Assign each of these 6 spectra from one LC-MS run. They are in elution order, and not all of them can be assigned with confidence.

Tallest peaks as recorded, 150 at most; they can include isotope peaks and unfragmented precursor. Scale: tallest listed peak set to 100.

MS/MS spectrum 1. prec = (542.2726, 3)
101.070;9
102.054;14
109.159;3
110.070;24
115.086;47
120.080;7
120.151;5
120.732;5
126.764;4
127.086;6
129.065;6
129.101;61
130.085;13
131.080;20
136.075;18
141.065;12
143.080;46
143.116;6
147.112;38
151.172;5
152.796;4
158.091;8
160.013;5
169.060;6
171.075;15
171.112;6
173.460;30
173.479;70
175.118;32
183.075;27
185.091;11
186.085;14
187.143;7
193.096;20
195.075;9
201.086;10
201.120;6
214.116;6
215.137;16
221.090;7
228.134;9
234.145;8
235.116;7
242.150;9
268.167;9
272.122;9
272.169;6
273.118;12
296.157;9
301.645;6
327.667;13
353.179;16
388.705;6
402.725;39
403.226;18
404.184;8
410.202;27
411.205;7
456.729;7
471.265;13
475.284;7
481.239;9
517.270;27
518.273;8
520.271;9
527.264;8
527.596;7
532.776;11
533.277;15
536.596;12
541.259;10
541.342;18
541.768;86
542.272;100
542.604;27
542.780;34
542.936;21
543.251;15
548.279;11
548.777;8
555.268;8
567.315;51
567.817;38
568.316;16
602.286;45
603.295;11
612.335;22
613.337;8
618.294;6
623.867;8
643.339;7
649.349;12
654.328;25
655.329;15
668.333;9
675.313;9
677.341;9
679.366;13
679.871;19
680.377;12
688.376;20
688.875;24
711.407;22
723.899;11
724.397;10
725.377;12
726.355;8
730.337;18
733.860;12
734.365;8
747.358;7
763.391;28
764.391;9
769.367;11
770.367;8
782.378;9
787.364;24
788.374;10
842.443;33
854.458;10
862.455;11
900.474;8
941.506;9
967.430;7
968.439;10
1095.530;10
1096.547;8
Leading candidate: (cam)-TNEKAELQHLNDR - good, 85%
Calculated monoisotopic mass: 1623.7965 Da
Assigned peaks: 101.070 immonium Q, 102.054 immonium E, 110.070 immonium H, 131.080 a1, 158.091 y1-NH3, 175.118 y1, 273.118 b2, 327.667 y5 2+, 404.184 y3, 517.270 y4, 518.273 y4 M+1, 536.596 p-NH3 3+, 542.272 p 3+, 542.604 p 3+ M+1, 542.936 p 3+ M+2, 548.279 y9 2+, 548.777 y9 2+ M+1, 612.335 y10 2+, 654.328 y5, 655.329 y5 M+1, 668.333 b11 2+, 730.337 b6, 733.860 y12 2+, 734.365 y12 2+ M+1, 782.378 y6, 1095.530 y9

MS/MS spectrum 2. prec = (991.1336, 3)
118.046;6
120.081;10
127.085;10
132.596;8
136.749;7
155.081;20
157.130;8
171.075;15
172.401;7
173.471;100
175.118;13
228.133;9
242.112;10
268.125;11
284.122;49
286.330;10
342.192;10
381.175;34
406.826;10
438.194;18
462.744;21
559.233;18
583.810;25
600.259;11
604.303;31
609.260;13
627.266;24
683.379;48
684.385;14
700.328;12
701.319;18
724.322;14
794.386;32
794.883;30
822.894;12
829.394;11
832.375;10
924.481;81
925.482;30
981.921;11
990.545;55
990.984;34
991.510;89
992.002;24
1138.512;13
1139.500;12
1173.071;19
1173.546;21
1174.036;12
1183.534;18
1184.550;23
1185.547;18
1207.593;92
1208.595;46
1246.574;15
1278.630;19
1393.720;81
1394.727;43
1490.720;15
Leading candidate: GSAGPP(ox)GSP(ox)GPQGFTGPPGEPGEP(ox)GAPGPLGSR - speculative, 35%
Assigned peaks: 120.081 immonium F, 175.118 y1, 242.112 int P(ox)GA, 268.125 int GPP(ox), 284.122 int PGE, 342.192 y7 2+, 381.175 int PPGE, 438.194 int PGEPG, 462.744 y10 2+, 604.303 y13 2+, 609.260 b8-H2O, 627.266 b8, 683.379 y7, 684.385 y7 M+1, 794.386 y17 2+, 794.883 y17 2+ M+1, 822.894 y18 2+, 924.481 y10, 925.482 y10 M+1, 1207.593 y13, 1208.595 y13 M+1, 1490.720 y16

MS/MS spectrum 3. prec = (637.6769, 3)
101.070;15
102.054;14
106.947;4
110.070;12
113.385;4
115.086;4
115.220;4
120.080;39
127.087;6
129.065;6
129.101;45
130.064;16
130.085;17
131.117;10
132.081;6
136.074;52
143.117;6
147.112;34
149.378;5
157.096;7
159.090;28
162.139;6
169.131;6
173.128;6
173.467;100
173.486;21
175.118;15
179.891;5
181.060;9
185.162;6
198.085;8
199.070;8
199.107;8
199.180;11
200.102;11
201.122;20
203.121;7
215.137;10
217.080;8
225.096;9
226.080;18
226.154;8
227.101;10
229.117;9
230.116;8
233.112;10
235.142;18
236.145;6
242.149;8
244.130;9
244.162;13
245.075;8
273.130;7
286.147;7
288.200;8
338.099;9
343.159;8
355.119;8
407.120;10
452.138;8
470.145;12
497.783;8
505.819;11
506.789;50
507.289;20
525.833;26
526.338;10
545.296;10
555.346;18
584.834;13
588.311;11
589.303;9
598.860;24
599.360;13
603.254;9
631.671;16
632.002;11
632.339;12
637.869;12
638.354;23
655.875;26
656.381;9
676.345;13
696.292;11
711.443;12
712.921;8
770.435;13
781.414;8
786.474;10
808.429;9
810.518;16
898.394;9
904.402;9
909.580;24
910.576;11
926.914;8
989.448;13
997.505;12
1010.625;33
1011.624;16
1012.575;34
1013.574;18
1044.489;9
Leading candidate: QNEDINWTVVRPPTLK selected as M+1 - firm, 99%
Calculated monoisotopic mass: 1909.0058 Da
Assigned peaks: 101.070 a1, 102.054 immonium E, 129.101 y1-H2O, 130.085 y1-NH3, 147.112 y1, 159.090 immonium W, 225.096 b2-H2O, 226.080 b2-NH3, 343.159 int DIN, 355.119 b3-NH3, 470.145 b4-NH3, 505.819 y9 2+, 555.346 y5, 598.860 y10 2+, 599.360 y10 2+ M+1, 631.671 p-NH3 3+, 632.002 p-NH3 3+ M+1, 632.339 p-NH3 3+ M+2, 655.875 y11 2+, 656.381 y11 2+ M+1, 696.292 b6-H2O, 711.443 y6, 810.518 y7, 909.580 y8, 910.576 y8 M+1, 1010.625 y9, 1011.624 y9 M+1

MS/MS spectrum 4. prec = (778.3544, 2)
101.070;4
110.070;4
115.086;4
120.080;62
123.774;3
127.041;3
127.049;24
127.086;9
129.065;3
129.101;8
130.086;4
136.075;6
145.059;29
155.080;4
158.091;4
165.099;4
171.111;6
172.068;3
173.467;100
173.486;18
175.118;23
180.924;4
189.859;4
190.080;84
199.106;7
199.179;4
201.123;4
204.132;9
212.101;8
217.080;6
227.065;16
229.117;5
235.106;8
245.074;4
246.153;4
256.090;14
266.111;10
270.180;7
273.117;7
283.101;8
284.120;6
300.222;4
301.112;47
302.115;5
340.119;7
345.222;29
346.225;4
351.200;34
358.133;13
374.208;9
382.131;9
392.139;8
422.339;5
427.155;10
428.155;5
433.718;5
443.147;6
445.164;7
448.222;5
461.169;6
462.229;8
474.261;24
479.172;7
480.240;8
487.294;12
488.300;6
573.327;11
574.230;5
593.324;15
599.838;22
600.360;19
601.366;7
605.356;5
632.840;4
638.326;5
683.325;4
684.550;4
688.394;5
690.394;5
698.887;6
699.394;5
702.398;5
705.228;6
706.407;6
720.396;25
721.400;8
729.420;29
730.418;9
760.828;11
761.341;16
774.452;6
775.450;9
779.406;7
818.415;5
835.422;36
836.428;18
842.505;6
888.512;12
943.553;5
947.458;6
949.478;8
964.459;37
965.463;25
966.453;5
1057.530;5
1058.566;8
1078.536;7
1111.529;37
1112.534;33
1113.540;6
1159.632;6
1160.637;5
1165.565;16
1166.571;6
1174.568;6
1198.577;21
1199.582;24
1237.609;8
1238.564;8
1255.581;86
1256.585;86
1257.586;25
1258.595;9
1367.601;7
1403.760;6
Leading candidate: (cam)-DQGSFEDFVEGLR - tentative, 50%; D(cam)QGSFEDFVEGLR - speculative, 15%
Too few site-determining ions to place the modification firmly.
Assigned peaks (top candidate): 101.070 immonium Q, 120.080 immonium F, 145.059 a1, 158.091 y1-NH3, 175.118 y1, 273.117 a2, 283.101 b2-H2O, 301.112 b2, 302.115 b2 M+1, 340.119 b3-H2O, 345.222 y3, 346.225 y3 M+1, 358.133 b3, 392.139 int FED, 427.155 b4-H2O, 428.155 b4-H2O M+1, 445.164 b4, 474.261 y4, 479.172 int SFED, 573.327 y5, 683.325 y12-H2O 2+, 720.396 y6, 721.400 y6 M+1, 835.422 y7, 836.428 y7 M+1, 964.459 y8, 965.463 y8 M+1, 1111.529 y9, 1112.534 y9 M+1, 1113.540 y9 M+2, 1198.577 y10, 1199.582 y10 M+1, 1238.564 y11-NH3, 1255.581 y11, 1256.585 y11 M+1, 1257.586 y11 M+2, 1258.595 y11 M+3

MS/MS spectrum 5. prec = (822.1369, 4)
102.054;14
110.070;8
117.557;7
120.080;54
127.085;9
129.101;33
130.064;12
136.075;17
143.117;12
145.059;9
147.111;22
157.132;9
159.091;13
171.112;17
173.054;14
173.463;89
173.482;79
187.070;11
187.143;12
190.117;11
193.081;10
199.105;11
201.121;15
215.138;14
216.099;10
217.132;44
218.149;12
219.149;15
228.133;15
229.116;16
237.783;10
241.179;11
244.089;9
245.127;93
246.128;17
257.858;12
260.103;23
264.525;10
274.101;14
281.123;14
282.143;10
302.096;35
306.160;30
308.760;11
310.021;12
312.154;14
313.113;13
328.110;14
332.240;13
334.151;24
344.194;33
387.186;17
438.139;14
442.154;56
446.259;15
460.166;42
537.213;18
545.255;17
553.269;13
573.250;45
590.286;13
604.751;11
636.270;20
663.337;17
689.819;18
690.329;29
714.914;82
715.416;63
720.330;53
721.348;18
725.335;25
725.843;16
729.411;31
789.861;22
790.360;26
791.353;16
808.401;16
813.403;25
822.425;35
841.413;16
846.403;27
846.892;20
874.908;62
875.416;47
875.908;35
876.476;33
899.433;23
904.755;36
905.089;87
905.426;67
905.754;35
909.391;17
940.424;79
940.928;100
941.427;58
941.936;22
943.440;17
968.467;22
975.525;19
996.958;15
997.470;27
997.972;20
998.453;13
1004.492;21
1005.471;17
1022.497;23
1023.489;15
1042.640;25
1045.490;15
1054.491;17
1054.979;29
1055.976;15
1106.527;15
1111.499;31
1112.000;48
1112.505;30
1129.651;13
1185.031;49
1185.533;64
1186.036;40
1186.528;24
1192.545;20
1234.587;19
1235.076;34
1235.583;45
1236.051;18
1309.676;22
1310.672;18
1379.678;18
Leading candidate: DGESALPFVFNDIMGLEAGESHGAHQEDIAK selected as M+1 - firm, 99%
Calculated monoisotopic mass: 3283.5092 Da
Assigned peaks: 102.054 immonium E, 110.070 immonium H, 120.080 immonium F, 129.101 y1-H2O, 145.059 a2, 147.111 y1, 173.054 b2, 201.121 y2-NH3, 218.149 y2, 274.101 a3, 302.096 b3, 344.194 int PFV, 442.154 b5-H2O, 446.259 y4, 460.166 b5, 545.255 a6, 553.269 y10 2+, 573.250 b6, 689.819 y13 2+, 720.330 int PFVFND, 725.335 y14 2+, 725.843 y14 2+ M+1, 789.861 y15 2+, 790.360 y22 3+, 846.403 y16 2+, 874.908 y17 2+, 875.416 y17 2+ M+1, 904.755 y25 3+, 905.089 y25 3+ M+1, 905.426 y25 3+ M+2, 905.754 y25 3+ M+3, 940.424 y18 2+, 940.928 y18 2+ M+1, 941.427 y18 2+ M+2, 941.936 y18 2+ M+3, 968.467 y9, 996.958 y19 2+, 1045.490 b10-H2O, 1054.491 y20 2+, 1111.499 y21 2+, 1112.000 y21 2+ M+1, 1112.505 y21 2+ M+2, 1185.031 y22 2+, 1185.533 y22 2+ M+1, 1186.036 y22 2+ M+2, 1186.528 y22 2+ M+3, 1192.545 y11, 1234.587 y23 2+

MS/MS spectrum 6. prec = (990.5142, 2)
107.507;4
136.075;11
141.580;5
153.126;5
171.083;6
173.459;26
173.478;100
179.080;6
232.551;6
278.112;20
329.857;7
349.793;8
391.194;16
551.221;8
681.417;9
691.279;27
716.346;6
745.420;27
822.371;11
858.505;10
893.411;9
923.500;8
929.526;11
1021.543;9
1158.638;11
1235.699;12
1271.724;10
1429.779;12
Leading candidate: (carb)-YAIC(cam)SALAASALPALVM(ox)AK - speculative, 30%; (carb)-YAIC(cam)SALAASALP(ox)ALVMAK - speculative, 10%
Too few site-determining ions to place the modification firmly.
Assigned peaks (top candidate): 136.075 immonium Y, 179.080 a1, 278.112 b2, 391.194 b3, 551.221 b4, 691.279 b6-H2O, 745.420 y7, 822.371 b7, 858.505 y8, 893.411 b8, 1158.638 y12, 1271.724 y13, 1429.779 y15

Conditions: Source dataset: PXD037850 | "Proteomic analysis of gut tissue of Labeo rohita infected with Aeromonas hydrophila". Source species: Labeo rohita. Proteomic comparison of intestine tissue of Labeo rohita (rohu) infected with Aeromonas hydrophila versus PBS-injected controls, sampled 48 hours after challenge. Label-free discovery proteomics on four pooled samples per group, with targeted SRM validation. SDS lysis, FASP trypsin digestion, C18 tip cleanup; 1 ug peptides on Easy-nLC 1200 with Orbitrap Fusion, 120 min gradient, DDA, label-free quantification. Sample details: material: intestine tissue; treatment: vehicle (PBS injection); time: 48 hours post infection. The proteins were cleaved with trypsin. Instrument: Orbitrap Fusion (fragmentation by HCD).